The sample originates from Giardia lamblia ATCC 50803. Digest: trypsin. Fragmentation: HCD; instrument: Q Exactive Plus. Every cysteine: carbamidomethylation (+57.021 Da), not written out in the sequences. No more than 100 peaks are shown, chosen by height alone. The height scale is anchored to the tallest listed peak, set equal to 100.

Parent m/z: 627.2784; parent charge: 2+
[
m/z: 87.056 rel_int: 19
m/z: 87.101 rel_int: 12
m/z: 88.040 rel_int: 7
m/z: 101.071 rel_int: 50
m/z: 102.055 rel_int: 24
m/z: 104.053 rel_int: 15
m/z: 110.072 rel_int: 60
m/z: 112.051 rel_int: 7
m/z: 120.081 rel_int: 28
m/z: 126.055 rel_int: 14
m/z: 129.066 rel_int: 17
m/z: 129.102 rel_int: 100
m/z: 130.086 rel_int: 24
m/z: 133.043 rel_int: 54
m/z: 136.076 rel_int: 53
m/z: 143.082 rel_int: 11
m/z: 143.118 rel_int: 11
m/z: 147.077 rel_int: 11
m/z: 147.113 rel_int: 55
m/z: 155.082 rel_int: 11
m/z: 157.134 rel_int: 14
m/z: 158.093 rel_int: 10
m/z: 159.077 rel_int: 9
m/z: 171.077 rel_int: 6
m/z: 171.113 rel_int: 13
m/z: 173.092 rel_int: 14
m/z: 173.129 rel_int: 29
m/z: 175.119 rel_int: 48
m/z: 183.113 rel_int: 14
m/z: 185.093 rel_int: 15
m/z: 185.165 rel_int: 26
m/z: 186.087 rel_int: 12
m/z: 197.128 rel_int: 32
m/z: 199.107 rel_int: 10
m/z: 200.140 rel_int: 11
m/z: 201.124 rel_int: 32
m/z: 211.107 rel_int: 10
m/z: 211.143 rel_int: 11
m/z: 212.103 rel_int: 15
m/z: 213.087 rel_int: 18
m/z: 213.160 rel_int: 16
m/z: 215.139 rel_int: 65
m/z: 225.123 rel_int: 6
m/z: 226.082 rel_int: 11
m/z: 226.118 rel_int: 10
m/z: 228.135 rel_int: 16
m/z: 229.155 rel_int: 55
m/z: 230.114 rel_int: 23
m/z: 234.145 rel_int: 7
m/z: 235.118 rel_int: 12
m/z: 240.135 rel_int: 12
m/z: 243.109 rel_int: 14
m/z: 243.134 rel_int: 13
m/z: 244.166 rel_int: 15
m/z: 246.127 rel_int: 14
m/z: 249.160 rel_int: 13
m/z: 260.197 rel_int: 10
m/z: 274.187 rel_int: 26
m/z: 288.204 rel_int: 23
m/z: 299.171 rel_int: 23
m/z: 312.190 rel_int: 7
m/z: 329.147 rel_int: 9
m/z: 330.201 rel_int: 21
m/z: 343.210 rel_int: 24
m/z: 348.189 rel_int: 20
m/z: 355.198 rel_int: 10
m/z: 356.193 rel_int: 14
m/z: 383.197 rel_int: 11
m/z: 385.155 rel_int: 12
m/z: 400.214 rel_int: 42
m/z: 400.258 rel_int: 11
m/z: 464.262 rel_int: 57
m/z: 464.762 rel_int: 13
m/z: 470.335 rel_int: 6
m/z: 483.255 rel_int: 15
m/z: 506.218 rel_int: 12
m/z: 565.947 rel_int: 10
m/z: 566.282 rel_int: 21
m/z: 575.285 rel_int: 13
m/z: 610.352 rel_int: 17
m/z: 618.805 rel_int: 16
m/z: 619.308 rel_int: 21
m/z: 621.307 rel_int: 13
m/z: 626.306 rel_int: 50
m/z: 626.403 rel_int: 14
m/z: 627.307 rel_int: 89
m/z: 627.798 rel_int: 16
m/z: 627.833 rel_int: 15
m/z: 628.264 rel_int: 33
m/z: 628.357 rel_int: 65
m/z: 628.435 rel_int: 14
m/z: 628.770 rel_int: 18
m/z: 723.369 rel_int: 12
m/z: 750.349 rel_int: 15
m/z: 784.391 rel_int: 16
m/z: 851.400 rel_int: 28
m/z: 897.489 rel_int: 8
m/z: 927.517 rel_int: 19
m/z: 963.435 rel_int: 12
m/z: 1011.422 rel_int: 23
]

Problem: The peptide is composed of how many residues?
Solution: Its length is 10 residues.

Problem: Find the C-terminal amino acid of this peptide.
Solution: That is lysine (K).

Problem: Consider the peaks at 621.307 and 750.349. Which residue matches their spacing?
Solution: They sit 129.042 apart, and that matches glutamate (E) (residue mass 129.043).

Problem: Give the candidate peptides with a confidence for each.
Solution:
1) EICTECLSNK: 99%

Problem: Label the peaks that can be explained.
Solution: 147.113 is y1, 348.189 is y3, 621.307 is y5, 750.349 is y6, 851.400 is y7, 1011.422 is y8, 506.218 is y8^2, 243.134 is b2, 129.102 is y1-18, 130.086 is y1-17, 225.123 is b2-18, 385.155 is b3-18, 102.055 is a1, 215.139 is a2, 87.056 is imm. N, 133.043 is imm. C(cam)

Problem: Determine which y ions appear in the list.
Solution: y1, y3, y5, y6, y7 and y8.